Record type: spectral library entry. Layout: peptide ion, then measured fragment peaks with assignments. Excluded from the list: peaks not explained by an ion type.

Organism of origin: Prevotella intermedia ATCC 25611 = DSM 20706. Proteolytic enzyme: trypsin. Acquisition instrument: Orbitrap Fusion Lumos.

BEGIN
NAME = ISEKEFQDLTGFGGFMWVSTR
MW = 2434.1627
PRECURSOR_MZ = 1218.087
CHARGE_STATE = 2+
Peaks
m/z 1244.59 rel 100.0 ann y11
m/z 1345.63 rel 90.5 ann y12
m/z 1458.72 rel 65.4 ann y13
m/z 1040.50 rel 56.2 ann y9
m/z 1573.74 rel 55.8 ann y14
m/z 587.30 rel 48.8 ann b5
m/z 1848.87 rel 46.2 ann y16
m/z 1702.80 rel 43.6 ann y15 M+1
m/z 240.13 rel 42.9 ann internal EK-H2O
m/z 363.20 rel 40.7 ann y3
m/z 1701.81 rel 34.5 ann y15
m/z 1977.91 rel 33.7 ann y17
m/z 569.29 rel 28.6 ann b5-H2O
m/z 648.35 rel 27.6 ann y5
m/z 1187.56 rel 25.6 ann y10
m/z 983.47 rel 20.9 ann y8
m/z 734.37 rel 18.9 ann b6
m/z 175.12 rel 18.4 ann y1
m/z 1684.78 rel 15.5 ann y15-NH3
m/z 462.27 rel 15.2 ann y4
m/z 779.39 rel 13.6 ann y6
m/z 977.46 rel 13.6 ann b8
m/z 201.12 rel 13.3 ann b2
m/z 862.43 rel 13.3 ann b7
m/z 276.17 rel 12.1 ann y2
m/z 345.18 rel 10.4 ann internal SEK
m/z 474.22 rel 10.4 ann internal SEKE
m/z 1090.54 rel 9.9 ann b9
m/z 1555.74 rel 9.7 ann y14-H2O
m/z 458.26 rel 9.3 ann b4
m/z 258.14 rel 8.4 ann internal EK
m/z 327.17 rel 8.0 ann internal SEK-H2O
m/z 312.16 rel 8.0 ann b3-H2O
END
Posterior probability: 0.99

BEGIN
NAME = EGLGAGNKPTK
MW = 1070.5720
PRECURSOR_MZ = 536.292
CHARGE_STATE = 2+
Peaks
m/z 527.29 rel 100.0 ann prec-H2O(2+)
m/z 772.43 rel 83.3 ann y8
m/z 644.38 rel 60.5 ann y6
m/z 345.21 rel 58.2 ann y3
m/z 187.07 rel 55.2 ann b2
m/z 86.10 rel 47.0 ann imm L/I
m/z 339.17 rel 43.1 ann b4-H2O
m/z 715.41 rel 33.7 ann y7
m/z 147.11 rel 30.5 ann y1
END
Posterior probability: 0.99

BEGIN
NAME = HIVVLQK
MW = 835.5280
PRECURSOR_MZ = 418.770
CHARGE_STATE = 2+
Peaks
m/z 110.07 rel 100.0 ann imm H
m/z 223.15 rel 94.1 ann a2
m/z 449.29 rel 64.0 ann b4
m/z 251.15 rel 63.2 ann b2
m/z 129.10 rel 60.2 ann y1-H2O
m/z 147.11 rel 45.4 ann y1
m/z 350.22 rel 42.5 ann b3
m/z 86.10 rel 36.7 ann imm L/I
m/z 101.07 rel 34.5 ann imm Q
m/z 258.14 rel 33.2 ann y2-NH3
m/z 586.39 rel 28.0 ann y5
m/z 130.09 rel 26.9 ann y1-NH3
m/z 562.37 rel 25.6 ann b5
m/z 84.08 rel 23.0 ann imm K-NH3
m/z 312.23 rel 22.0 ann internal IVV
m/z 388.26 rel 19.3 ann y3
m/z 257.16 rel 18.8 ann y2-H2O
m/z 275.17 rel 18.7 ann y2
m/z 332.21 rel 17.6 ann b3-H2O
m/z 84.04 rel 16.9 ann imm Q-NH3
m/z 199.14 rel 13.6 ann internal VV
m/z 242.15 rel 12.3 ann internal LQ
m/z 213.16 rel 11.8 ann internal IV
m/z 534.38 rel 10.4 ann a5
m/z 699.48 rel 9.4 ann y6
m/z 421.29 rel 8.7 ann a4
m/z 487.32 rel 6.2 ann y4
m/z 185.16 rel 4.9 ann internal IV-CO
m/z 410.26 rel 4.9 ann prec-NH3(2+)
END
Posterior probability: 0.99